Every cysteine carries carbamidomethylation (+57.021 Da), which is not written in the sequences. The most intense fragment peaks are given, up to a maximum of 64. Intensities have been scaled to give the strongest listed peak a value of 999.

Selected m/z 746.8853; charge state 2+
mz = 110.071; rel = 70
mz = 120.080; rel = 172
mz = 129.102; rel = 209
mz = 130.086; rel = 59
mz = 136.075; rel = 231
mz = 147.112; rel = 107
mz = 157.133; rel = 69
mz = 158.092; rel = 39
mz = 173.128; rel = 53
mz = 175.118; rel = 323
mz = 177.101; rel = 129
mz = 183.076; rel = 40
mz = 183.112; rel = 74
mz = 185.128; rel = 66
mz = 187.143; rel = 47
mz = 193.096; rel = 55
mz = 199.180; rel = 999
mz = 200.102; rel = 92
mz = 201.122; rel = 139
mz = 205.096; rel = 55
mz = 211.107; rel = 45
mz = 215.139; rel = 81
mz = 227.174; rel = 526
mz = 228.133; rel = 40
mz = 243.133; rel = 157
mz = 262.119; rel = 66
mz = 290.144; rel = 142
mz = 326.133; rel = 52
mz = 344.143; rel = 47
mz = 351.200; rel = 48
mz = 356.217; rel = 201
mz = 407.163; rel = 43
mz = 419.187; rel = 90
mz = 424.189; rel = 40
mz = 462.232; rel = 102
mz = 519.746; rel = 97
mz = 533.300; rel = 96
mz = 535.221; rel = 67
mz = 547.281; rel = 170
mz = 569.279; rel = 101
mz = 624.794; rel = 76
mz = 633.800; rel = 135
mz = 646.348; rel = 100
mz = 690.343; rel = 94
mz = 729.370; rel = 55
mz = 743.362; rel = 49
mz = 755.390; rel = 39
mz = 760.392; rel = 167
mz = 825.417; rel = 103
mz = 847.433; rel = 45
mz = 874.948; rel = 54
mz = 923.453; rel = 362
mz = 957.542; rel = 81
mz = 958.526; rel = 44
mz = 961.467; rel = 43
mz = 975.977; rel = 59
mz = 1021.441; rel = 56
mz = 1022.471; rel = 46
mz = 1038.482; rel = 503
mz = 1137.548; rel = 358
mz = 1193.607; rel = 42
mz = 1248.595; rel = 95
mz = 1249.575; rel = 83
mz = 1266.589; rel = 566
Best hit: IIEVDYNVKEDR
ID confidence: very high
Elemental formula: C65H105N17O23; Error: -0.6 ppm; Matched intensity: 69%; Bonds covered: 11 of 11; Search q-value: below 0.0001; Protein: Translocon Sec61/SecY plug domain-containing protein (PTTT1_LOCUS49329, A0A8J9TY74); Location: 74-85; Measured neutral mass: 1491.756 Da
Explained peaks: 136.08 = immonium Y, 158.09 = y1-NH3, 175.12 = y1, 199.18 = a2, 215.14 = internal IE-CO, 227.17 = b2, 243.13 = internal IE, 290.14 = y2, 326.13 = internal EVD-H2O, 344.14 = internal EVD, 356.22 = b3, 419.19 = y3, 462.23 = y7^2, 519.75 = y8^2, 547.28 = y4, 569.28 = y9^2, 624.79 = y10-H2O^2, 633.80 = y10^2, 646.35 = y5, 690.34 = y11^2, 743.36 = y6-NH3, 760.39 = y6, 923.45 = y7, 1038.48 = y8, 1137.55 = y9, 1249.58 = y10-NH3, 1266.59 = y10

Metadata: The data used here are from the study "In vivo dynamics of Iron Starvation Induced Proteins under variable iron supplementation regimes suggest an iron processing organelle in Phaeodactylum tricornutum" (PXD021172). Origin (species): Phaeodactylum tricornutum. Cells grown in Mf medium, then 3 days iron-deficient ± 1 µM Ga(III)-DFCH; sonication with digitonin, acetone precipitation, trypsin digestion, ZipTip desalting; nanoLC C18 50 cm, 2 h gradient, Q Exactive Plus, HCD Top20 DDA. Experimental condition: material: cells. The proteins underwent trypsin digestion. Measurements were performed with Q Exactive Plus as the instrument.